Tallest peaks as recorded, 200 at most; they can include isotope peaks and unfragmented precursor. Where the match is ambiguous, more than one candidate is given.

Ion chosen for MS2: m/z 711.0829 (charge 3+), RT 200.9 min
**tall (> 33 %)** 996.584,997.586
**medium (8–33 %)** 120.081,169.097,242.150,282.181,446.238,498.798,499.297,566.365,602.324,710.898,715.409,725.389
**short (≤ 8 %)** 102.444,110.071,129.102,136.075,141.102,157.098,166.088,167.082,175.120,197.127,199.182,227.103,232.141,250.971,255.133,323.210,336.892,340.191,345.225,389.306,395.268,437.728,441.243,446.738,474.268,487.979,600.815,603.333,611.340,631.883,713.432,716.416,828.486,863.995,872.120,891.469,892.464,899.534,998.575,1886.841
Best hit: QIIQQNPSLLPALLQQ[+0.9840]IGR
Confidence: 95%
Lower-ranked matches: n/a
Mods: deamidation on Q16
Monoisotopic mass: 2130.2161 Da
Precursor error: +5.1 ppm
Share of listed intensity explained: 63%
Cleavages seen: 11 of 18
Protein match: UV excision repair protein RAD23 homolog B (RAD23B, P54727)
Location: 290-308
Species: Homo sapiens
Observed mass: 2130.227 Da
Order not fixed by the main ion series: Q1-I2, I3-N6, P7-L10
Marked peaks: 175.120 -> y1; 232.141 -> y2; 345.225 -> y3; 474.268 -> y4; 602.324 -> y5; 715.409 -> y6; 828.486 -> y7; 899.534 -> y8; 996.584 -> y9; 498.798 -> y9 2+; 242.150 -> b2; 725.389 -> b6; 891.469 -> b8-H2O; 141.102 -> PA-CO internal; 169.097 -> PA internal; 282.181 -> LPA internal; 395.268 -> LLPA internal; 499.297 -> y9 2+ isotope; 603.333 -> y5 isotope; 716.416 -> y6 isotope; 997.586 -> y9 isotope

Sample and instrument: Sample organism: Homo sapiens. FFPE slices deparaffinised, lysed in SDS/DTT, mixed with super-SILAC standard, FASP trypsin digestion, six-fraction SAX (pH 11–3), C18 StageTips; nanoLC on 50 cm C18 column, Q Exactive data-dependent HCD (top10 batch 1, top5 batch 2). Sample details: material: formalin-fixed paraffin-embedded tumor tissue; clinical group: diffuse large B-cell lymphoma; mixed: patient tumor and super-SILAC cell line standard; extract: tryptic peptides, strong anion exchange fractionation. The digestion used trypsin. How were the ions fragmented? By HCD.